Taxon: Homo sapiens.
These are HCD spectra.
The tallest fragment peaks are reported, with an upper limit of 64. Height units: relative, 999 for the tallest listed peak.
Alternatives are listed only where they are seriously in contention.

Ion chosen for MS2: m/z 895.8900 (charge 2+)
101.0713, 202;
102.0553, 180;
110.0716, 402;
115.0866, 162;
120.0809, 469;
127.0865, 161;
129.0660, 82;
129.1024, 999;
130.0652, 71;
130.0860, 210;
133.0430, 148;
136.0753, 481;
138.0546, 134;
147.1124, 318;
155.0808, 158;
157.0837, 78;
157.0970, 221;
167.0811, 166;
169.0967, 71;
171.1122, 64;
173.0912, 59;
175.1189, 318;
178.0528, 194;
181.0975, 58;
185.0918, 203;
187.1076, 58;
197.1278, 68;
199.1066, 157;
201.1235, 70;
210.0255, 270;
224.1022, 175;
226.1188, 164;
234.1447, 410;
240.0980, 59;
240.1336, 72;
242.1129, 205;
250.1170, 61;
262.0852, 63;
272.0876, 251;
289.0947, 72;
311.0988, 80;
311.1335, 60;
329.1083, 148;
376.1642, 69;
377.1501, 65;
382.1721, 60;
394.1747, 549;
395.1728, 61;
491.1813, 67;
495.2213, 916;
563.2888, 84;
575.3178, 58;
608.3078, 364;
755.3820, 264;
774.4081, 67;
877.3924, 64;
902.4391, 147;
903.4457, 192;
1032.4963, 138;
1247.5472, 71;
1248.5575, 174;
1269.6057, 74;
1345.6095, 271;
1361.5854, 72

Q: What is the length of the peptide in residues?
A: It has 16 residues.

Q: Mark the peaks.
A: {"y1 +K": 147.1124, "y2 +S": 234.1447, "y3 +C(+57.02)": 394.1747, "y4 +T": 495.2213, "y5 +I": 608.3078, "y6 +F": 755.3820, "y7 +F": 902.4391, "y10 +GC(+57.02)Q": 1247.5472, "y11 +N": 1361.5854, "b3 +SGP": 242.1129, "y1-H2O": 129.1024, "y1-NH3": 130.0860, "y3-H2O": 376.1642, "y3-NH3": 377.1501, "b3-H2O": 224.1022, "b4-H2O": 311.1335, "imm. Q": 101.0713, "imm. F": 120.0809, "imm. C(cam)": 133.0430}

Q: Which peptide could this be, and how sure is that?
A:
1) SGPSTNGC(+57.02)QFFITC(+57.02)SK - fairly high

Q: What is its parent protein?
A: Peptidyl-prolyl cis-trans isomerase H (PPIH, O43447), residues 115 to 130.